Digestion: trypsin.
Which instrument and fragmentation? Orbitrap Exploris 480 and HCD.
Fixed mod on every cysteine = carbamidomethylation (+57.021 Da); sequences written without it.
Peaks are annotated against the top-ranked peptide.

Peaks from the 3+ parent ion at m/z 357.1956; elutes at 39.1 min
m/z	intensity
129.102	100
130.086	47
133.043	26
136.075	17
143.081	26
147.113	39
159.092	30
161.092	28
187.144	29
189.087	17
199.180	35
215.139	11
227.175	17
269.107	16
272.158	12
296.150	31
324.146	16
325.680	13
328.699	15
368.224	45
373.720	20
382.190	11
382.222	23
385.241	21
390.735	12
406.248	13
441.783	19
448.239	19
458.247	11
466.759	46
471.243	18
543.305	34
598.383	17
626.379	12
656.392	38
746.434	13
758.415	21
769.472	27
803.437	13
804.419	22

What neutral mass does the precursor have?
1068.565 Da; that is (m/z − 1.00728) times 3.

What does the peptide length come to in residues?
8 residues long.

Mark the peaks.
y1-H2O (129.102) | y1-NH3 (130.086) | C(cam) immonium (133.043) | y1 (147.113) | W immonium (159.092) | a2 (296.150) | b2 (324.146) | b5^2 (325.680) | y6^2 (373.720) | b6^2 (382.222) | y7-NH3^2 (458.247) | y7^2 (466.759) | y6 (746.434)

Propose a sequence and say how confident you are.
HWLRGLCK
Estimated confidence: secure, 99%

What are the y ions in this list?
y1, y6 and y7.

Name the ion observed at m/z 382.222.
It is b6^2 at m/z 382.222: the first 6 residues (HWLRGL), charge 2+.

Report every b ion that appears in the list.
b2, b5 and b6.

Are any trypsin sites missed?
Count: 1. Location: after R4.